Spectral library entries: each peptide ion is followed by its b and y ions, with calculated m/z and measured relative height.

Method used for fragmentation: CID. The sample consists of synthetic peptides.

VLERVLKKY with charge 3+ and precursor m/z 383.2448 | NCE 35
- 182.08: 2 [y1]
- 213.16: 9 [b2]
- 310.18: 4 [y2]
- 342.20: 3 [b3]
- 403.77: 13 [y6^2+]
- 438.27: 2 [y3]
- 468.29: 85 [y7^2+]
- 483.83: 5 [b8^2+]
- 524.83: 100 [y8^2+]

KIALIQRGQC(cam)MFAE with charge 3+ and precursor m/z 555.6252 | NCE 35
- 219.10: 12 [y2]
- 366.17: 5 [y3]
- 412.28: 2 [b7^2+]
- 497.21: 4 [y4]
- 504.82: 6 [b9^2+]
- 539.39: 2 [b5]
- 563.74: 1 [y9^2+]
- 584.83: 9 [b10^2+]
- 650.35: 18 [b11^2+]
- 657.24: 2 [y5]
- 723.89: 68 [b12^2+]
- 759.41: 100 [b13^2+]
- 768.89: 1 [y13^2+]

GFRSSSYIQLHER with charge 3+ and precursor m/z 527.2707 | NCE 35
- 175.12: 15 [y1]
- 205.10: 3 [b2]
- 221.11: 8 [y3^2+]
- 224.62: 3 [b4^2+]
- 268.13: 9 [b5^2+]
- 277.66: 12 [y4^2+]
- 304.16: 22 [y2]
- 311.65: 3 [b6^2+]
- 341.69: 9 [y5^2+]
- 361.20: 7 [b3]
- 393.18: 5 [b7^2+]
- 398.23: 23 [y6^2+]
- 441.22: 92 [y3]
- 448.23: 9 [b4]
- 449.72: 14 [b8^2+]
- 479.76: 8 [y7^2+]
- 513.75: 18 [b9^2+]
- 535.26: 3 [b5]
- 554.30: 96 [y4]
- 566.79: 1 [y9^2+]
- 570.30: 9 [b10^2+]
- 610.31: 7 [y10^2+]
- 622.29: 16 [b6]
- 638.83: 15 [b11^2+]
- 682.36: 95 [y5]
- 688.36: 9 [y11^2+]
- 703.35: 31 [b12^2+]
- 761.89: 3 [y12^2+]
- 785.36: 100 [b7]
- 795.45: 14 [y6]
- 898.44: 31 [b8]
- 1026.50: 19 [b9]
- 1139.58: 7 [b10]

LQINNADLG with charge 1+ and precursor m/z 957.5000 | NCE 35
- 469.28: 6 [b4]
- 489.23: 2 [y5]
- 583.32: 4 [b5]
- 654.36: 12 [b6]
- 769.38: 22 [b7]
- 844.42: 1 [y8]
- 882.47: 100 [b8]

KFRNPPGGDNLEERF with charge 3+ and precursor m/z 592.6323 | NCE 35
- 322.19: 13 [y2]
- 347.18: 2 [y5^2+]
- 370.71: 4 [b6^2+]
- 399.22: 3 [b7^2+]
- 404.20: 1 [y6^2+]
- 427.74: 5 [b8^2+]
- 432.27: 4 [b3]
- 451.23: 39 [y3]
- 485.25: 48 [b9^2+]
- 518.74: 2 [y9^2+]
- 542.27: 12 [b10^2+]
- 546.31: 21 [b4]
- 567.26: 8 [y10^2+]
- 580.27: 49 [y4]
- 598.81: 2 [b11^2+]
- 615.79: 40 [y11^2+]
- 643.37: 3 [b5]
- 663.33: 19 [b12^2+]
- 693.36: 18 [y5]
- 727.85: 10 [b13^2+]
- 750.86: 24 [y13^2+]
- 797.44: 6 [b7]
- 805.91: 4 [b14^2+]
- 807.40: 33 [y6]
- 824.40: 100 [y14^2+]
- 854.46: 2 [b8]
- 922.43: 5 [y7]
- 969.49: 3 [b9]
- 979.45: 4 [y8]
- 1036.47: 10 [y9]
- 1083.53: 1 [b10]
- 1133.52: 5 [y10]
- 1230.57: 1 [y11]

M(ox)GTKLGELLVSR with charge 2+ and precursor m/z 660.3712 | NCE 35
- 205.06: 4 [b2]
- 262.15: 7 [y2]
- 306.11: 7 [b3]
- 361.22: 7 [y3]
- 434.21: 5 [b4]
- 474.30: 11 [y4]
- 507.82: 11 [y9^2+]
- 529.80: 13 [b10^2+]
- 547.29: 15 [b5]
- 558.34: 9 [y10^2+]
- 586.85: 4 [y11^2+]
- 587.39: 29 [y5]
- 604.31: 4 [b6]
- 716.43: 9 [y6]
- 733.35: 5 [b7]
- 773.45: 100 [y7]
- 846.44: 5 [b8]
- 886.54: 71 [y8]
- 959.52: 4 [b9]
- 1014.63: 18 [y9]
- 1058.59: 11 [b10]
- 1115.68: 4 [y10]
- 1145.62: 4 [b11]
- 1172.70: 5 [y11]

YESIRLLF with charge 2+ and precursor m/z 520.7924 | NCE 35
- 166.09: 41 [y1]
- 279.17: 17 [y2]
- 293.11: 40 [b2]
- 325.17: 2 [b5^2+]
- 374.74: 2 [y6^2+]
- 380.15: 9 [b3]
- 381.71: 11 [b6^2+]
- 392.25: 6 [y3]
- 438.25: 100 [b7^2+]
- 439.26: 31 [y7^2+]
- 493.23: 48 [b4]
- 548.36: 7 [y4]
- 649.33: 6 [b5]
- 661.44: 7 [y5]
- 748.47: 75 [y6]
- 762.41: 23 [b6]
- 875.50: 78 [b7]
- 877.51: 3 [y7]

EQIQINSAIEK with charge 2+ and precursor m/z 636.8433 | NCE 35
- 258.11: 10 [b2]
- 274.16: 6 [y5^2+]
- 276.16: 11 [y2]
- 371.19: 5 [b3]
- 389.24: 20 [y3]
- 451.75: 7 [y8^2+]
- 460.28: 12 [y4]
- 499.25: 56 [b4]
- 508.29: 28 [y9^2+]
- 547.31: 24 [y5]
- 572.32: 8 [y10^2+]
- 612.34: 9 [b5]
- 661.35: 100 [y6]
- 726.38: 2 [b6]
- 774.44: 65 [y7]
- 813.41: 3 [b7]
- 884.45: 6 [b8]
- 902.49: 46 [y8]
- 997.53: 22 [b9]
- 1015.58: 22 [y9]
- 1126.57: 12 [b10]

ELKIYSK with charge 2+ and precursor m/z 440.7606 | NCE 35
- 147.11: 5 [y1]
- 234.14: 10 [y2]
- 243.13: 7 [b2]
- 255.65: 13 [y4^2+]
- 319.70: 14 [y5^2+]
- 371.23: 2 [b3]
- 376.24: 100 [y6^2+]
- 397.21: 35 [y3]
- 484.31: 3 [b4]
- 510.29: 36 [y4]
- 638.39: 28 [y5]
- 647.38: 3 [b5]
- 734.41: 9 [b6]

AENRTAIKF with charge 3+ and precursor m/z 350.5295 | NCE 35
- 166.09: 2 [y1]
- 201.09: 14 [b2]
- 236.12: 2 [b4^2+]
- 286.64: 2 [b5^2+]
- 294.18: 1 [y2]
- 322.16: 5 [b6^2+]
- 368.23: 1 [y6^2+]
- 407.27: 7 [y3]
- 425.25: 100 [y7^2+]
- 471.23: 1 [b4]
- 478.30: 3 [y4]
- 489.77: 17 [y8^2+]
- 579.35: 1 [y5]

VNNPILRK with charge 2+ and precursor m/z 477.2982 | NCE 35
- 147.11: 4 [y1]
- 214.12: 36 [b2]
- 303.21: 13 [y2]
- 313.72: 8 [y5^2+]
- 328.16: 14 [b3]
- 370.74: 43 [y6^2+]
- 404.25: 9 [b7^2+]
- 416.30: 13 [y3]
- 425.21: 6 [b4]
- 427.76: 49 [y7^2+]
- 529.38: 6 [y4]
- 538.30: 3 [b5]
- 626.43: 100 [y5]
- 651.38: 4 [b6]
- 740.48: 38 [y6]
- 807.48: 15 [b7]
- 854.52: 4 [y7]

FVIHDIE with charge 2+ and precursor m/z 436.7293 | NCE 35
- 148.06: 35 [y1]
- 247.14: 32 [b2]
- 261.14: 6 [y2]
- 306.66: 3 [b5^2+]
- 360.23: 1 [b3]
- 363.20: 10 [y6^2+]
- 376.17: 2 [y3]
- 497.29: 3 [b4]
- 513.23: 5 [y4]
- 612.31: 13 [b5]
- 626.31: 91 [y5]
- 725.40: 100 [b6]

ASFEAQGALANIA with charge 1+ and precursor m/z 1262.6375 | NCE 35
- 629.36: 1 [y7]
- 634.28: 1 [b6]
- 757.42: 2 [y8]
- 762.34: 5 [b8]
- 828.46: 2 [y9]
- 875.43: 13 [b9]
- 946.46: 18 [b10]
- 957.50: 2 [y10]
- 1060.51: 19 [b11]
- 1104.57: 1 [y11]
- 1173.59: 100 [b12]